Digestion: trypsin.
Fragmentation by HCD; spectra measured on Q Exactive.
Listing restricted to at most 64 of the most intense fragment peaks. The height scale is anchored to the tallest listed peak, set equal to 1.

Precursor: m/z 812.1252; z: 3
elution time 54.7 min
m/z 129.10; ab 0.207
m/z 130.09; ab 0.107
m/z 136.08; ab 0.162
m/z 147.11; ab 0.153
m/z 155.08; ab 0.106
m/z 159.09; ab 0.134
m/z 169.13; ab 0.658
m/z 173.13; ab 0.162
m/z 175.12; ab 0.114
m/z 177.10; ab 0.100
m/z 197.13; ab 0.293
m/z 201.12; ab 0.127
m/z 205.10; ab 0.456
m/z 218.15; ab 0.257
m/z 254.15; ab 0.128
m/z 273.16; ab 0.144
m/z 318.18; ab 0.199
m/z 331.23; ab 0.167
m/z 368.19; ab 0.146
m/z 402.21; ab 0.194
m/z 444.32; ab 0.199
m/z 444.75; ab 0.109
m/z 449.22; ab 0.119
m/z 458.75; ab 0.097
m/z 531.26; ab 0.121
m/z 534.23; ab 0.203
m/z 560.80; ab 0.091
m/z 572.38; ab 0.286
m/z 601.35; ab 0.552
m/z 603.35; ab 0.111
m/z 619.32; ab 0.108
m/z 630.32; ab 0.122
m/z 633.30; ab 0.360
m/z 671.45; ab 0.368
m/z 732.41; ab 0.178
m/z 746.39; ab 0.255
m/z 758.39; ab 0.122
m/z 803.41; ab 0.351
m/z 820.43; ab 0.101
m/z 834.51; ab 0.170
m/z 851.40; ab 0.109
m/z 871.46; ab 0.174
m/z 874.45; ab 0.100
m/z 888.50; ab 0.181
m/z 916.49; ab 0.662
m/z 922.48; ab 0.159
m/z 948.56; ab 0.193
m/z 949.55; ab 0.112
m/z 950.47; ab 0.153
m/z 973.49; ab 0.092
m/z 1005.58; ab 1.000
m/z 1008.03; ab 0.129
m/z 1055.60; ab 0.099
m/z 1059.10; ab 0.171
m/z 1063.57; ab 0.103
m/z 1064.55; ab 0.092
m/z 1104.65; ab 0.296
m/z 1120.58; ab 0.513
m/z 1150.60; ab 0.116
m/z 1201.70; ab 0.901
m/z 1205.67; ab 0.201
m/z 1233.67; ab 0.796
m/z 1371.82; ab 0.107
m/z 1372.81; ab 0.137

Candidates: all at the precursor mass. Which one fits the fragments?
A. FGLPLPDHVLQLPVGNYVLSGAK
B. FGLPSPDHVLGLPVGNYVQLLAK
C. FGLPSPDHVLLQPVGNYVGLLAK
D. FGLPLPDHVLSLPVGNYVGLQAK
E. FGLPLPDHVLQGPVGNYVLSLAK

Answer: B
Matched b and y ions by option: 5 for A, 21 for B, 11 for C, 5 for D and 6 for E.

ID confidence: confident
Identified fragments: 147.11 (y1+), 218.15 (y2+), 331.23 (y3+), 444.32 (y4+), 572.38 (y5+), 671.45 (y6+), 834.51 (y7+), 948.56 (y8+), 1005.58 (y9+), 1104.65 (y10+), 1201.70 (y11+), 601.35 (y11++), 1059.10 (y20++), 205.10 (b2+), 318.18 (b3+), 851.40 (b8+), 950.47 (b9+), 1063.57 (b10+), 1120.58 (b11+), 560.80 (b11++), 1233.67 (b12+), 129.10 (y1-H2O+), 130.09 (y1-NH3+), 201.12 (y2-NH3+), 177.10 (a2+), 922.48 (a9+), 1205.67 (a12+), 169.13 (PV-CO internal), 197.13 (PV internal), 254.15 (PVG internal), 368.19 (PVGN internal), 449.22 (PDHV internal), 531.26 (PVGNY internal), 534.23 (PSPDH internal), 619.32 (PDHVLG internal), 630.32 (PVGNYV internal), 633.30 (PSPDHV internal), 136.08 (Y immonium)